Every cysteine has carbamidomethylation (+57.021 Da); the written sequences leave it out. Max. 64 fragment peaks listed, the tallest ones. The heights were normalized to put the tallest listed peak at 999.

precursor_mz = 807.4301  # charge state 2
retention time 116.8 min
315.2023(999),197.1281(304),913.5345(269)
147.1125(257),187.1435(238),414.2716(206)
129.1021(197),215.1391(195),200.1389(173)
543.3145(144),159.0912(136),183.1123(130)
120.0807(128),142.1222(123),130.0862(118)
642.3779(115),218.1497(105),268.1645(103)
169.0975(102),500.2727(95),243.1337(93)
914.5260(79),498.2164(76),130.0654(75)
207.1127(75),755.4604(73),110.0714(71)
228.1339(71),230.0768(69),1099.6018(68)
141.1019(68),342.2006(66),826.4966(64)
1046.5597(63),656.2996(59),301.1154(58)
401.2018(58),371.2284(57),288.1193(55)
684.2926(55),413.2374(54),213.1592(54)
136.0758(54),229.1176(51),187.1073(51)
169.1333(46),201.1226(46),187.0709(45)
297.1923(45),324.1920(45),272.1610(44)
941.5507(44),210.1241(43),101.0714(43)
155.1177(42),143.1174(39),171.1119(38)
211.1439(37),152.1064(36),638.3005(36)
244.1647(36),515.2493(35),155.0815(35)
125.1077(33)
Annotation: no assignments
Proposed sequence: no confident match
Measured neutral mass: 1612.846 Da

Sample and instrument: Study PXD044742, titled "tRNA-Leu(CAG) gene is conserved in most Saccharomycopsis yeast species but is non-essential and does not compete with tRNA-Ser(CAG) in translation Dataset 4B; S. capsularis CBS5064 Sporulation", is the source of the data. Species sampled: Saccharomycopsis capsularis. Proteins were cut into peptides with trypsin. Spectra were recorded on Q Exactive using HCD fragmentation.